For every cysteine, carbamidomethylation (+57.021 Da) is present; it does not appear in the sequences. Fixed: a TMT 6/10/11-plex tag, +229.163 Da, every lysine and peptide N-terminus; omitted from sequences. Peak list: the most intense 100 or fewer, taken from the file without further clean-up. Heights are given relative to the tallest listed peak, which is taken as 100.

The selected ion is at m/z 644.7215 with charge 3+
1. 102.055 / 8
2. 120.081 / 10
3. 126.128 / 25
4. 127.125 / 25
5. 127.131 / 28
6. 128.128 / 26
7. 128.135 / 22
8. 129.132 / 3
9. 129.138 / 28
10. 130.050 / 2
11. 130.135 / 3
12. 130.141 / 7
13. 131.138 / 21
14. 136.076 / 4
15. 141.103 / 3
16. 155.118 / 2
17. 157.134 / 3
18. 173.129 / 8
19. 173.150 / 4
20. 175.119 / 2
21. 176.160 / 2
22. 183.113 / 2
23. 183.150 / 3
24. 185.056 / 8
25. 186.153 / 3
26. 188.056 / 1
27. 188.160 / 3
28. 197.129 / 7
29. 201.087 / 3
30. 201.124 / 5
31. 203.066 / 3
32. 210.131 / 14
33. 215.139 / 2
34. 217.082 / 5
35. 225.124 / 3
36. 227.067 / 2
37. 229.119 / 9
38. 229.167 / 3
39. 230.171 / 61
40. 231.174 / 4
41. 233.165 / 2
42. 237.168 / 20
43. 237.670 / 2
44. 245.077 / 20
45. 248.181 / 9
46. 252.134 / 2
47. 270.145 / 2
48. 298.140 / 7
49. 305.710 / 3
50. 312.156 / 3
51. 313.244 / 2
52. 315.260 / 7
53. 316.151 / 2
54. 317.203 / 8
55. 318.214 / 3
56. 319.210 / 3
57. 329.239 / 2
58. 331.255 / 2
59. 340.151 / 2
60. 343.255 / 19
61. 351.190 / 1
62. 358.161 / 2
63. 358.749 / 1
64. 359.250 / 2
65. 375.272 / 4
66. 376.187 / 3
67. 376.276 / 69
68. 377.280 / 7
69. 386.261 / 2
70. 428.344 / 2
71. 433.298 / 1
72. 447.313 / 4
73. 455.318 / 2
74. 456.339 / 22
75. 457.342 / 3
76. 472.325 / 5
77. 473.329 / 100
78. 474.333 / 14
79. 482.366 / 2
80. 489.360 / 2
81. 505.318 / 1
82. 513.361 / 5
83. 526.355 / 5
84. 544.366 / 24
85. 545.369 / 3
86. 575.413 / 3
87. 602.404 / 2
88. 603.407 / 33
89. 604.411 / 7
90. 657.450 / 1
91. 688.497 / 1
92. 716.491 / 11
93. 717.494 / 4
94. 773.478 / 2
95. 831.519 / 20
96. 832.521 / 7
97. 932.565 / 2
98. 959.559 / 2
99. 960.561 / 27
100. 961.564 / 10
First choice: IIFIDEIDSIAPK, probability 99%
Elemental formula: C85[13C]8H152N16[15N]2O25
Calculated mass: 1931.1385 Da
Intensity explained: 85%
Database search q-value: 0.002
Taxon: Emiliania huxleyi
Order taken from the database: I7-S9
Marked peaks: 376.276 -> y1; 473.329 -> y2; 237.168 -> y2^2; 544.366 -> y3; 657.450 -> y4; 343.255 -> b1; 456.339 -> b2; 603.407 -> b3; 716.491 -> b4; 831.519 -> b5; 960.561 -> b6; 359.250 -> y1-NH3; 455.318 -> y2-H2O; 526.355 -> y3-H2O; 315.260 -> a1; 428.344 -> a2; 575.413 -> a3; 688.497 -> a4; 932.565 -> a6; 173.129 -> int SI-CO; 183.113 -> int SI-H2O; 185.056 -> int DS-H2O; 201.124 -> int SI; 203.066 -> int DS; 217.082 -> int DE-CO; 227.067 -> int DE-H2O; 229.119 -> int ID; 245.077 -> int DE; 298.140 -> int IDS-H2O; 316.151 -> int IDS; 340.151 -> int IDE-H2O; 358.161 -> int IDE; 376.187 -> int FID; 102.055 -> E immonium; 120.081 -> F immonium; 230.171 -> tag ion; 126.128 -> reporter ion; 127.125 -> reporter ion; 127.131 -> reporter ion; 128.128 -> reporter ion; 128.135 -> reporter ion; 129.132 -> reporter ion; 129.138 -> reporter ion; 130.135 -> reporter ion; 130.141 -> reporter ion; 131.138 -> reporter ion; 231.174 -> tag ion iso1; 237.670 -> y2^2 iso1; 377.280 -> y1 iso1; 457.342 -> b2 iso1; 474.333 -> y2 iso1; 545.369 -> y3 iso1; 604.411 -> b3 iso1; 717.494 -> b4 iso1; 832.521 -> b5 iso1; 961.564 -> b6 iso1

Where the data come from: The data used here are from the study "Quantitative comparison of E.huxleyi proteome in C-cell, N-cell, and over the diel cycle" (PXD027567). The material is from Emiliania huxleyi. Cleavage enzyme: trypsin. Spectra were recorded on Q Exactive HF using HCD fragmentation.